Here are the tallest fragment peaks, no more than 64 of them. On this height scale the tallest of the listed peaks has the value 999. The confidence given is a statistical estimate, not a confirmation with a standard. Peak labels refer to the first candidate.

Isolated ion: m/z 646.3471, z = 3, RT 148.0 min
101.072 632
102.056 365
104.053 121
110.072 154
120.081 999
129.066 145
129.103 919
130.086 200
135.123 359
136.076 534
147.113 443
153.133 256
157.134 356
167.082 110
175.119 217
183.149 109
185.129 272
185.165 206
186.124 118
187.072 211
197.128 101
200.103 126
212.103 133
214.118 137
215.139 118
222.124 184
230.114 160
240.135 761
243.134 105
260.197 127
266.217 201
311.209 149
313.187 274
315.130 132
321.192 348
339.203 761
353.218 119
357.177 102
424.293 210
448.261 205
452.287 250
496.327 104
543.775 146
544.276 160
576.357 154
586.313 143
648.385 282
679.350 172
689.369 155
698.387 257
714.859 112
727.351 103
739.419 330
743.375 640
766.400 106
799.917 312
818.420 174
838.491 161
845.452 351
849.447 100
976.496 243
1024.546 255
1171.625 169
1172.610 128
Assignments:
y_1	147.11
y_2	260.20
y_4	448.26
y_5	576.36
y_6	739.42
y_7	838.49
y_9	1024.55
y_10	1171.63
y_10^2	586.31
y_12^2	679.35
y_13^2	714.86
y_14^2	743.38
y_15^2	799.92
y_16^2	849.45
b_2	240.14
b_3	339.20
b_4	452.29
b_8	766.40
y_1-H2O	129.10
y_1-NH3	130.09
b_2-H2O	222.12
b_3-H2O	321.19
a_3	311.21
a_4	424.29
int GA	129.07
int KG	186.12
int GE	187.07
int GAGE	315.13
immonium Q	101.07
immonium E	102.06
immonium M	104.05
immonium F	120.08
immonium Y	136.08
Putative peptide: [Gln->pyro-Glu]-QKVIGAGEFGEVYKGMLK
Conf.: 99%
Close rivals: nothing close
Mods: cyclisation to pyroglutamate on the N-terminus; Precursor error: +3.4 ppm; Matched intensity: 65%; Backbone bonds with an ion: 13 of 17; Source protein: Ephrin type-A receptor 2 (EPHA2, P29317); Position in protein: 616-633; Observed mass: 1936.019 Da; Residues the ladder does not order: Q1-K2, G7-E8, G10-E11, G15-M16

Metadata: Organism of origin: Homo sapiens. Proteolysis was carried out with trypsin. Fragmented by HCD.